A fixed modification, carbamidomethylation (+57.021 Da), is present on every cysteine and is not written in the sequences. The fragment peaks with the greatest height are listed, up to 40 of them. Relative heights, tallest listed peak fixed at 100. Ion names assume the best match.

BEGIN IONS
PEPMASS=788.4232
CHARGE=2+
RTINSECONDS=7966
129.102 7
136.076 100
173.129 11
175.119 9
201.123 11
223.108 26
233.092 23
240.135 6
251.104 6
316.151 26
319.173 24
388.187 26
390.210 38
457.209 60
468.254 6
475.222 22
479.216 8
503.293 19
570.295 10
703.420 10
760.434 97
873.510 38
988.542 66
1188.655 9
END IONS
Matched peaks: y(1)+ (175.119); y(3)+ (319.173); y(4)+ (390.210); y(5)+ (503.293); y(8)+ (760.434); y(9)+ (873.510); y(10)+ (988.542); y(12)+ (1188.655); b(3)+ (388.187); b(4)+ (475.222); b(4)-H2O+ (457.209); b(5)-H2O+ (570.295); internal-SL-CO (173.129); internal-SL (201.123); internal-YS-CO (223.108); internal-YS-H2O (233.092); internal-YS (251.104); internal-SLD (316.151); internal-YSLD (479.216); imm Y (136.076)
What it could be:
- (-17.03)-QLYSLDLGSLIAGSR	99%
Chemical formula: C70H114N18O23; Monoisotopic mass: 1574.8304 Da; Precursor mass error: +0.9 ppm; Intensity explained: 96%; Backbone bonds with an ion: 9 of 14; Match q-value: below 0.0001; Precursor neutral mass: 1574.832 Da; Stretches of unproven order: Q1-Y3, G8-L10, G13-S14

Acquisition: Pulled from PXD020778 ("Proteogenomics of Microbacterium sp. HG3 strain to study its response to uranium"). Sample: Microbacterium sp. Recorded for this sample: strain: HG3. The protein sample was treated with trypsin for digestion. MS instrument: Q Exactive HF.